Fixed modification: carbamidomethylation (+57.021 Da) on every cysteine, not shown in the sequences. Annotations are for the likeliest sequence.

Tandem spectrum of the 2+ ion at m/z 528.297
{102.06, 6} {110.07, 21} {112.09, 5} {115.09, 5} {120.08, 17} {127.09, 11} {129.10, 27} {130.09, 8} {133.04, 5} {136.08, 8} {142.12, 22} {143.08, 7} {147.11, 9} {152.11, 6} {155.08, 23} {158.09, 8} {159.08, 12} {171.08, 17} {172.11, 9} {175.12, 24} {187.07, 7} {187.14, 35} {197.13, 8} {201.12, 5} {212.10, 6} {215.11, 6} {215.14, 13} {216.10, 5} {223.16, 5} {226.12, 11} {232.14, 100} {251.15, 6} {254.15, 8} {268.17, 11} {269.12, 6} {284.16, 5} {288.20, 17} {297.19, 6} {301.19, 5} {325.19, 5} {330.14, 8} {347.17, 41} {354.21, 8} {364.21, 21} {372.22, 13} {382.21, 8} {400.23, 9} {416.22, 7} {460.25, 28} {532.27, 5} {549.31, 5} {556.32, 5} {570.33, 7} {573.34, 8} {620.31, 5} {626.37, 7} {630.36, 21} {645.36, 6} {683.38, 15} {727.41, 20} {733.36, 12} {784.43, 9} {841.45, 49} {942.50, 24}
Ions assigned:
- 175.12: y1 +R
- 232.14: y2 +G
- 347.17: y3 +N[Deamidated]
- 460.25: y4 +I
- 573.34: y5 +L
- 630.36: y6 +G
- 727.41: y7 +P
- 364.21: y7²⁺
- 784.43: y8 +G
- 841.45: y9 +G
- 942.50: y10 +T
- 215.14: b2 +IT
- 158.09: y1-NH3
- 215.11: y2-NH3
- 330.14: y3-NH3
- 197.13: b2-H2O
- 254.15: b3-H2O
- 187.14: a2
- 127.09: int. GP-CO
- 155.08: int. GP
- 159.08: int. TG
- 212.10: int. GGP
- 216.10: int. TGG
- 268.17: int. PGL
- 269.12: int. GGPG
- 325.19: int. GPGL
- 112.09: immonium R-NH3
Suggested sequence: ITGGPGLIN[Deamidated]GR (firm, 99%)
Modified residues: deamidation on N9
Chemical formula: C45H78N14O15
Calculated monoisotopic mass: 1054.5771 Da
Backbone bonds with an ion: 10 of 10
Protein match: Inactive serine protease PAMR1 (PAMR1, Q6UXH9)
Location: 293-303
Order not fixed by the main ion series: none

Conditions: Species: Homo sapiens. Recorded for this sample: strain: normal human dermal fibroblasts (primary); material: cell culture supernatant (secreted proteins); treatment: untreated control; method: label-free DDA, Q Exactive. Digestion protease: trypsin. Fragmentation | HCD.